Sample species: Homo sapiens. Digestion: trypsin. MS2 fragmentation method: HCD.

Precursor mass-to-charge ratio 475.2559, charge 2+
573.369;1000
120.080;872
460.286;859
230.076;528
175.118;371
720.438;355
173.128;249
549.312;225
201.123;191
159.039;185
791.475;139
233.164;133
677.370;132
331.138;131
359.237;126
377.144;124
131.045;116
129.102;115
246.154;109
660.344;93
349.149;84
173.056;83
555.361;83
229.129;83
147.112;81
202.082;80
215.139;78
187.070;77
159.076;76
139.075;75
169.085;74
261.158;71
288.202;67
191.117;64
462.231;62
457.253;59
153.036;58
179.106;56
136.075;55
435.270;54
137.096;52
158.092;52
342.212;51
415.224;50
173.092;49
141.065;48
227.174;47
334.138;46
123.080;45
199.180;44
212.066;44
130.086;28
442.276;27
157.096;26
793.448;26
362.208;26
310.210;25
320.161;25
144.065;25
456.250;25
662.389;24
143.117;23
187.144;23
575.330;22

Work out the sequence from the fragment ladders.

The precursor ion (m/z 475.2559, charge 2+) has a neutral mass of 948.497 Da.

In the y series, reading runs from the C-terminus and begins at water plus a proton (19.018):
y1 175.118: +156.100 = R
y2 246.154: +71.036 = A
y3 359.237: +113.083 = L/I
y4 460.286: +101.049 = T
y5 573.369: +113.083 = L/I
y6 720.438: +147.069 = F
y7 791.475: +71.037 = A
Spacing between the final y ion and MH+: 158.03 = D with the terminal +43.01

b series, read from the N-terminus, starting from a proton (1.007):
b1 159.039: +158.032 = D with the terminal +43.01
b2 230.076: +71.037 = A
b3 377.144: +147.068 = F

The matched peptide reads (carb)-DAFLTLAR and has a calculated mass of 948.503 Da. The masses do not tell L from I, so that choice is not read from the ladders.

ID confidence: 0.99
Peak identities:
imm F	120.080
a1	131.045
y1-NH3	158.092
b1	159.039
y1	175.118
int(LT-CO)	187.144
a2	202.082
b2-H2O	212.066
int(LT)	215.139
y2-NH3	229.129
b2	230.076
int(FL-CO)	233.164
y2	246.154
int(FL)	261.158
y3-NH3	342.212
a3	349.149
y3	359.237
int(FLT)	362.208
b3	377.144
y4-H2O	442.276
y4	460.286
y5-H2O	555.361
y5	573.369
y6	720.438
y7	791.475